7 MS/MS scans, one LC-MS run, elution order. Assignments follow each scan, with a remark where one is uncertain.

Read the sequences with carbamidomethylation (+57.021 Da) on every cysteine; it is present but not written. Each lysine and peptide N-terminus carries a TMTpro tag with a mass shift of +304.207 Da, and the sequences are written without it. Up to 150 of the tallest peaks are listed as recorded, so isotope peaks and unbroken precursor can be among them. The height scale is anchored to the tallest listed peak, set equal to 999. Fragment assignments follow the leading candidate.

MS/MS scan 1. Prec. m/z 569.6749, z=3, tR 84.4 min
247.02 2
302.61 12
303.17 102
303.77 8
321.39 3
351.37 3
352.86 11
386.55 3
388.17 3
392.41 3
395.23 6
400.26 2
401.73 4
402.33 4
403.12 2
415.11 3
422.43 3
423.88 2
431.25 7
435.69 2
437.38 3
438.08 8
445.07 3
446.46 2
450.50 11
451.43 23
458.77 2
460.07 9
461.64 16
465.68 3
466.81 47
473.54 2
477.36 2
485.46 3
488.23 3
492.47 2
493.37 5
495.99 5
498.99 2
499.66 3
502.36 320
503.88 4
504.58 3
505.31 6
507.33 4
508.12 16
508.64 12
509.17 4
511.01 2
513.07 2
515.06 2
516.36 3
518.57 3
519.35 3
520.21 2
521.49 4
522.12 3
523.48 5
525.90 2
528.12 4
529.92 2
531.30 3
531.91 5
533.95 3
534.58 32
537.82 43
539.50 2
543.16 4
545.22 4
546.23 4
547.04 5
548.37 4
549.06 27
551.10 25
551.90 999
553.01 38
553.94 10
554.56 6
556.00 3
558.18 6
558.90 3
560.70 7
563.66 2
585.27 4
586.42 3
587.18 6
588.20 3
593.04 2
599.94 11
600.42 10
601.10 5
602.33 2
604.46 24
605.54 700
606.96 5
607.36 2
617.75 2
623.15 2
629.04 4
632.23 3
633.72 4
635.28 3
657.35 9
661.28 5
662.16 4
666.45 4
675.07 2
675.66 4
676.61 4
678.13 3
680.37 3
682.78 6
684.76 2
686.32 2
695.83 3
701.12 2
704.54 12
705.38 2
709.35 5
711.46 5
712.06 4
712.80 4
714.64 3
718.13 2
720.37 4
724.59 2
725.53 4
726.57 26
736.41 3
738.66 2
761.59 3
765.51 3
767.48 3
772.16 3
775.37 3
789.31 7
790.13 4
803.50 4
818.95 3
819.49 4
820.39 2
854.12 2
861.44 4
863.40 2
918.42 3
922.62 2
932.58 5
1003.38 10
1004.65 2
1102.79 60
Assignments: 451.43 = y1; 605.54 = y3; 303.17 = y3(2+); 466.81 = b6(2+); 502.36 = b7(2+); 1102.79 = b8; 551.90 = b8(2+)
Proposed peptide: SPSVWAAVPGK [90%]

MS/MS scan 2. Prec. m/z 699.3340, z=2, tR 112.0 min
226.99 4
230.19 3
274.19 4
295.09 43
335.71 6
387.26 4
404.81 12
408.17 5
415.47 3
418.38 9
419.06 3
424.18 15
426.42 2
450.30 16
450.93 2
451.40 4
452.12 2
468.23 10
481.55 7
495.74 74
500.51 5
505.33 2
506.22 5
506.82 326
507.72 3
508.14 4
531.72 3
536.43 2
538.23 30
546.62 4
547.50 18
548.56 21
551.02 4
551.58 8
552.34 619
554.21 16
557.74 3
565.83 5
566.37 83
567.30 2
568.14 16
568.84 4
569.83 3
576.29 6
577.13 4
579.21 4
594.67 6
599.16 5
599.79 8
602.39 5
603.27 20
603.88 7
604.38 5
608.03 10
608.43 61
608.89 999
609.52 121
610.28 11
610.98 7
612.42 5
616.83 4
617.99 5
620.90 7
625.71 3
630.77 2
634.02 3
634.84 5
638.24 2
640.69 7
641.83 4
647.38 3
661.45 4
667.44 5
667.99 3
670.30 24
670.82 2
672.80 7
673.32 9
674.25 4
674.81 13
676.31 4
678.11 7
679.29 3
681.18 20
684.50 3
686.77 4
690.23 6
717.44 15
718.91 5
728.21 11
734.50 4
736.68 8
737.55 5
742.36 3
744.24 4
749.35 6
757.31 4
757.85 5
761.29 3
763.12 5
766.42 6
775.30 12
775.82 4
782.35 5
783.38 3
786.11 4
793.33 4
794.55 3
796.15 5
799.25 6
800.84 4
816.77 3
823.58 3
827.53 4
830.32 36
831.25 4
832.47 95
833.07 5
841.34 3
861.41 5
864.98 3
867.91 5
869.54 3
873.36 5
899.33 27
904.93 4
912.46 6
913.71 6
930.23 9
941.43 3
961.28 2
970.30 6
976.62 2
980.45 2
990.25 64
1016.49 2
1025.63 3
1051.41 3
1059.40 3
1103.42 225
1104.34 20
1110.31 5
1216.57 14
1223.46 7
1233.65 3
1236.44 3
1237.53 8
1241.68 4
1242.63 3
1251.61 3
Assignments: 295.09 = y2; 670.30 = b3; 830.32 = b4; 990.25 = b5; 1103.42 = b6; 831.25 = b4 iso1; 1104.34 = b6 iso1
Proposed peptide: YMACCLLY [90%]

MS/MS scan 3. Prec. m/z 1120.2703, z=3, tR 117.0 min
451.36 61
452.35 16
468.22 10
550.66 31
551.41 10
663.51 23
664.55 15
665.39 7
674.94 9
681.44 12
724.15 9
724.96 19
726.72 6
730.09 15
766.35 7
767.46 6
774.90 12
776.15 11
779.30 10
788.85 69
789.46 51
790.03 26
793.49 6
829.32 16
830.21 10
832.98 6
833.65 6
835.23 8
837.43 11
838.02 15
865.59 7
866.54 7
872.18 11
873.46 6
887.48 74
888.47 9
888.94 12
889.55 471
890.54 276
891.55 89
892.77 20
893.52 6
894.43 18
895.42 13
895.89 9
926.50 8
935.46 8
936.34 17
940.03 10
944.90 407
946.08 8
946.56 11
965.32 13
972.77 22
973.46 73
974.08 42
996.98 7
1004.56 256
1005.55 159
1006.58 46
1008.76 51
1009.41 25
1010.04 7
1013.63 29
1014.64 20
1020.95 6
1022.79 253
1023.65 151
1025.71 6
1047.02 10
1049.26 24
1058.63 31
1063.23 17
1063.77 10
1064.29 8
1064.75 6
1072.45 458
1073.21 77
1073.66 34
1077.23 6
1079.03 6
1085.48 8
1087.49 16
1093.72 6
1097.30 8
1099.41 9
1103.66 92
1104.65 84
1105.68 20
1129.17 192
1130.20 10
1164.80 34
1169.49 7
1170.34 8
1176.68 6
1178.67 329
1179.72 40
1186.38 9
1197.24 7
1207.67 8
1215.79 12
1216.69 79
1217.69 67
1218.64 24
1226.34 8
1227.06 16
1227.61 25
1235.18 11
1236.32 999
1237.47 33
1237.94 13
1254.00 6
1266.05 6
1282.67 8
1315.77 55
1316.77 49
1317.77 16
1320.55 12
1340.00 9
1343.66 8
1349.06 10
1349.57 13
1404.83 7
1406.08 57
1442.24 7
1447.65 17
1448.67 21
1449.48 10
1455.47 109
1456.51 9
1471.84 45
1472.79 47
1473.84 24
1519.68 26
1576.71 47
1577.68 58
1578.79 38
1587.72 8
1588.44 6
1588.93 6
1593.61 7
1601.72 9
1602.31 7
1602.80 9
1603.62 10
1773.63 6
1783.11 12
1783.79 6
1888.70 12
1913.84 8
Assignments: 451.36 = y1; 1103.66 = y4; 1227.61 = y16(2+); 1236.32 = b8; 1576.71 = b11; 788.85 = b11(2+); 944.90 = b14(2+); 1315.77 = y6-H2O; 887.48 = b5-NH3; 1058.63 = b7-H2O; 452.35 = y1 iso1; 888.47 = b5-NH3 iso1; 1237.47 = b8 iso1
Proposed peptide: NADWLATCNPEVVLHDDGYKK isolated at M+1 [50%] or N(+0.98)ADWLATCNPEVVLHDDGYKK [10%]
The 1 Da shift has two readings: isotope or deamidation.

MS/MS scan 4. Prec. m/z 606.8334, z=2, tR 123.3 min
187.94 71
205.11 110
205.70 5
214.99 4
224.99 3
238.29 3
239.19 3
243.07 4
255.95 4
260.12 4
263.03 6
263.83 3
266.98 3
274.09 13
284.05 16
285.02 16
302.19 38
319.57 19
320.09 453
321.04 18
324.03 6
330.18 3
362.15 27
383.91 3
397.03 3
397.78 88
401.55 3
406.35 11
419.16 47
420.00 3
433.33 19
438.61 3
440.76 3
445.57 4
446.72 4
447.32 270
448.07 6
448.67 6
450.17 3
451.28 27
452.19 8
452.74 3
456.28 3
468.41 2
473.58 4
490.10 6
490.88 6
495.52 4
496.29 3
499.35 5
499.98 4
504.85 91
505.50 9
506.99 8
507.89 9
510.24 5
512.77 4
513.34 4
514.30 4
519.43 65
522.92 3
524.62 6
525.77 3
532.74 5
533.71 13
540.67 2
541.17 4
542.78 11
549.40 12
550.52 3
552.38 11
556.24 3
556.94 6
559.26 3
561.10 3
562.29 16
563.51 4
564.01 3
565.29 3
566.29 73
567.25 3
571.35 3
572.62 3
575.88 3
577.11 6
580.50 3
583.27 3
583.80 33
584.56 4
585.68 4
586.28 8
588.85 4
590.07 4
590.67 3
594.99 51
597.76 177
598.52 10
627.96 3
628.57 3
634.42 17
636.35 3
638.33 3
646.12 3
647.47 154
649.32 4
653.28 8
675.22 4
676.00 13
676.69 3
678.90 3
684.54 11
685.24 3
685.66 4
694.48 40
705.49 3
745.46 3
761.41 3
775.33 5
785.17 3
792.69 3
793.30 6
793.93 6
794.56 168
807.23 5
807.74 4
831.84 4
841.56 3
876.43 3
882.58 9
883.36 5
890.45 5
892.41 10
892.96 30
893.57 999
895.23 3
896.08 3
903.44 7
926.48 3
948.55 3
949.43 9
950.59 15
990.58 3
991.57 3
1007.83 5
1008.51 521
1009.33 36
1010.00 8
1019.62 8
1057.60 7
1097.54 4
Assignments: 205.11 = y1; 320.09 = y2; 419.16 = y3; 566.29 = y4; 694.48 = y5; 519.43 = b2; 647.47 = b3; 794.56 = b4; 893.57 = b5; 1008.51 = b6; 302.19 = y2-H2O; 597.76 = precursor-H2O(2+); 420.00 = y3 iso1; 567.25 = y4 iso1; 1009.33 = b6 iso1
Proposed peptide: TIQFVDW [99%]

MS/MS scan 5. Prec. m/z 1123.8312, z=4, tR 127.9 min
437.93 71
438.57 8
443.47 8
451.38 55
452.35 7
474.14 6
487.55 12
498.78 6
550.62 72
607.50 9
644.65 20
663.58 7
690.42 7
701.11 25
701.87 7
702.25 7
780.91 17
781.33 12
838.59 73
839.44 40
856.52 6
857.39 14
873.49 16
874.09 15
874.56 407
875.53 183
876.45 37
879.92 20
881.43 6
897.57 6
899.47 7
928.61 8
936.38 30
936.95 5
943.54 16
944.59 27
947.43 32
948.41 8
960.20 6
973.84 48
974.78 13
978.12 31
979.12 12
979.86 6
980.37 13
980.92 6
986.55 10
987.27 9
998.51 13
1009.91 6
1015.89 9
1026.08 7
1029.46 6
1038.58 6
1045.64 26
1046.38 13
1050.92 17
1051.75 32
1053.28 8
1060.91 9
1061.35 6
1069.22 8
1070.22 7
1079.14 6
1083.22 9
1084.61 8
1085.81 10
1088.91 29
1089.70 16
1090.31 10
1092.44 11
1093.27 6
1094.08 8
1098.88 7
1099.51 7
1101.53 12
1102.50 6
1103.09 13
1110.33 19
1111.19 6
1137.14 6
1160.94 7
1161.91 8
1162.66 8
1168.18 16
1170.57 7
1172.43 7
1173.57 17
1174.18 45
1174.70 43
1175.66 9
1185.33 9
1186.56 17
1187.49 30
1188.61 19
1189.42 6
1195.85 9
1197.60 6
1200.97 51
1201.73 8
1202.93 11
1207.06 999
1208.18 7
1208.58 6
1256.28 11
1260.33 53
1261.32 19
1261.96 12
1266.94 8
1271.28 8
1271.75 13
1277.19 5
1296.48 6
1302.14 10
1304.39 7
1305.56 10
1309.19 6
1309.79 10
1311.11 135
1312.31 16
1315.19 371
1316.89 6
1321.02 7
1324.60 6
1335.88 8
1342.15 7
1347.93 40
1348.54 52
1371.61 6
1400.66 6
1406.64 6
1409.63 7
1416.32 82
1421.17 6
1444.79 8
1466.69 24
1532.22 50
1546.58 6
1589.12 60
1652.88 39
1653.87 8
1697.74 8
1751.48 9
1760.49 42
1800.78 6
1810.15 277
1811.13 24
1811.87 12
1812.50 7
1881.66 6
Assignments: 451.38 = y1; 550.62 = y2; 874.56 = y5; 437.93 = y5(2+); 973.84 = y6; 1174.70 = b17(2+); 1311.11 = b20(2+); 1416.32 = b22(2+); 1532.22 = b24(2+); 1589.12 = b25(2+); 1652.88 = b26(2+); 1760.49 = b28(2+); 1810.15 = b29(2+); 452.35 = y1 iso1; 875.53 = y5 iso1; 974.78 = y6 iso1
Proposed peptide: Q(+0.98)TRPVQSWLCDPDAMEQGDTPLTMLQSQVPNIVK [45%] or QTRPVQ(+0.98)SWLCDPDAMEQGDTPLTMLQSQVPNIVK [40%] or QTRPVQSWLCDPDAMEQ(+0.98)GDTPLTMLQSQVPNIVK [5%]
Positional isomers that this scan does not fully resolve.

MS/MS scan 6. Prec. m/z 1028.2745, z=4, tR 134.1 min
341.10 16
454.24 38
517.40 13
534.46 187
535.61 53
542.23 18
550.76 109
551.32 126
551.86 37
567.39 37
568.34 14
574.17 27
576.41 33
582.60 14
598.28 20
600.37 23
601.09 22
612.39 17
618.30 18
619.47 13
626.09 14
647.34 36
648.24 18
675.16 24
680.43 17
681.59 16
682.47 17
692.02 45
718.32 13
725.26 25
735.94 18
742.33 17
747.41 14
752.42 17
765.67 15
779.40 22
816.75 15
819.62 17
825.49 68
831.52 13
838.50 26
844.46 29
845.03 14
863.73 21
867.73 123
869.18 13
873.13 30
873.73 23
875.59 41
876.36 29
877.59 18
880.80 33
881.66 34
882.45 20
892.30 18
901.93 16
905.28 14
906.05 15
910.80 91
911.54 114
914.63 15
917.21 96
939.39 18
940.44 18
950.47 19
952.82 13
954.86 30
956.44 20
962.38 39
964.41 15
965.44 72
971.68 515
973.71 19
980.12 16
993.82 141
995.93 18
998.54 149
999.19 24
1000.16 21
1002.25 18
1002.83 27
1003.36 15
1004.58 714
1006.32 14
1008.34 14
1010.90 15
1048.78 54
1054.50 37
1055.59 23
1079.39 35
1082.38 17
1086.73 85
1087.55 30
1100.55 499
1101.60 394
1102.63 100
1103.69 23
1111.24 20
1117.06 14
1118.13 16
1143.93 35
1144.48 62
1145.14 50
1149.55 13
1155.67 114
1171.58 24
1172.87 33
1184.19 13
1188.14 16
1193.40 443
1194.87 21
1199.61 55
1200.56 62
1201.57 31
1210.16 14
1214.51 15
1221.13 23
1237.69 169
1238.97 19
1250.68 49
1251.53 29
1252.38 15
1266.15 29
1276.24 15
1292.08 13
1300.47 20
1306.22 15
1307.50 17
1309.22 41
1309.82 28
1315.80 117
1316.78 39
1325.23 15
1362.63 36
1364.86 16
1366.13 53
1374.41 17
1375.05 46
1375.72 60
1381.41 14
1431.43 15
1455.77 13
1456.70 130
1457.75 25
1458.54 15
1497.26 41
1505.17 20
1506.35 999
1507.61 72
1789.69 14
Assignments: 534.46 = y4; 647.34 = y5; 875.59 = y7; 1100.55 = y9; 550.76 = y9(2+); 1199.61 = y10; 600.37 = y10(2+); 1362.63 = y11; 910.80 = y21(3+); 779.40 = b4; 1250.68 = b8; 993.82 = b12(2+); 1086.73 = b13(2+); 1172.87 = b15(2+); 1309.22 = b18(2+); 1456.70 = b20(2+); 911.54 = a5; 535.61 = y4 iso1; 648.24 = y5 iso1; 1101.60 = y9 iso1; 1251.53 = b8 iso1
Proposed peptide: LVYVCDPVMGDKWN(+0.98)GEGSMYVPQDLLPVYR [98%]

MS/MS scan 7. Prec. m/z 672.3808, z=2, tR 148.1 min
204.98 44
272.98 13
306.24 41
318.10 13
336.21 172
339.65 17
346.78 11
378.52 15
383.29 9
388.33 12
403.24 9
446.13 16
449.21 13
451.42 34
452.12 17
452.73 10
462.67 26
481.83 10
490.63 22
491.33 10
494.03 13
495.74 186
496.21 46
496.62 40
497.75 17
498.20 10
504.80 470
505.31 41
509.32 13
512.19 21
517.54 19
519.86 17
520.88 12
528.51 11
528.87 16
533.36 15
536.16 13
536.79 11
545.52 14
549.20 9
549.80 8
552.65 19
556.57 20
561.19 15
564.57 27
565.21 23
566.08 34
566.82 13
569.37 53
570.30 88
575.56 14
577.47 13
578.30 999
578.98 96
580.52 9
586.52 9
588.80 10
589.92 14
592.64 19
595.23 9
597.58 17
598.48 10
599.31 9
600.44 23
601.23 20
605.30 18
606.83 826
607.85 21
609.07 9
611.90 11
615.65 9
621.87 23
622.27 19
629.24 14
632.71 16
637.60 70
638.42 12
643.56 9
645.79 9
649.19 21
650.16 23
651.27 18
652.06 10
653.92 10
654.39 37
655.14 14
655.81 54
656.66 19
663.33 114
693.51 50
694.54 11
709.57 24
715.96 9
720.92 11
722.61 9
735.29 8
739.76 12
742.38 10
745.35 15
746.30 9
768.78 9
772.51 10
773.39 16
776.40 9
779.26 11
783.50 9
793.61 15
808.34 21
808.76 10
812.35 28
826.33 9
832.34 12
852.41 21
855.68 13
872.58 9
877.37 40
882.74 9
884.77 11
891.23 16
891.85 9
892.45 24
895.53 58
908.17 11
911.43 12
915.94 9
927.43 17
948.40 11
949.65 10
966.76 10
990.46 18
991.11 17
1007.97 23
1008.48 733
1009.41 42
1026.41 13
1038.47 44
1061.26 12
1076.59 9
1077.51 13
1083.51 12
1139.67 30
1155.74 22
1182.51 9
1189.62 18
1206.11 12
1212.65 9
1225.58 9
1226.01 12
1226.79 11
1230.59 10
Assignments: 336.21 = y3; 892.45 = y8; 565.21 = b2; 693.51 = b3; 808.34 = b4; 895.53 = b5; 1008.48 = b6; 1155.74 = b7; 877.37 = b5-H2O; 663.33 = precursor-H2O(2+); 694.54 = b3 iso1; 1009.41 = b6 iso1
Proposed peptide: FIQDSIFGL [99%]

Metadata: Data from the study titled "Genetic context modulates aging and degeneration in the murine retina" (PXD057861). Sample organism: Mus musculus. The sample: material: retina; mixed conditions: nine mouse strains at 4, 12 and 18 months, both sexes, plus pooled carrier channel. Digestion protease: trypsin. Note that the data were acquired on Orbitrap Eclipse with CID fragmentation. Fragment tolerance: 0.5 m/z.